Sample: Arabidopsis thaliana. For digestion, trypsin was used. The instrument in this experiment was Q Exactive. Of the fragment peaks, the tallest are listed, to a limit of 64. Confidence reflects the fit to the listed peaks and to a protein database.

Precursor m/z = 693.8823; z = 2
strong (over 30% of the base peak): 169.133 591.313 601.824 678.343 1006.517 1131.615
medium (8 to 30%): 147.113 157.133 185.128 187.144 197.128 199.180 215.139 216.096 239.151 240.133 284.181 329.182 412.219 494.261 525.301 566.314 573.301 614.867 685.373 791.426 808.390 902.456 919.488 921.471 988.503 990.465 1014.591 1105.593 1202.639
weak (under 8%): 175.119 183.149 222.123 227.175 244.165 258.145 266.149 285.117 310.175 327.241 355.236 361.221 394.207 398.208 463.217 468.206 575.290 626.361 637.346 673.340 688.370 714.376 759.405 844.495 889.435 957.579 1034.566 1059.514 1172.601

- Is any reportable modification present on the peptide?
  No reportable modification.

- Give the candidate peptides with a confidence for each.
    IAPVSQLSPPSYK (prob. 0.99)

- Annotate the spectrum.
  147.11 = y1+, 157.13 = a2+, 169.13 = internal PV-CO, 185.13 = b2+, 197.13 = internal PV, 216.10 = internal SQ, 310.18 = y2+, 329.18 = internal SQL, 412.22 = internal PVSQ, 494.26 = y4+, 525.30 = internal PVSQL, 573.30 = y5-H2O+, 591.31 = y5+, 601.82 = y11++, 637.35 = y12++, 678.34 = y6+, 685.37 = parent-NH3++, 791.43 = y7+, 902.46 = y8-NH3+, 919.49 = y8+, 988.50 = y9-H2O+, 1006.52 = y9+, 1105.59 = y10+, 1202.64 = y11+
Probably mixed in: QKPIINFADSVR (2+), giving 175.12 = y1+, 361.22 = y3+, 808.39 = y7+, 921.47 = y8+, 1034.57 = y9+, 1131.62 = y10+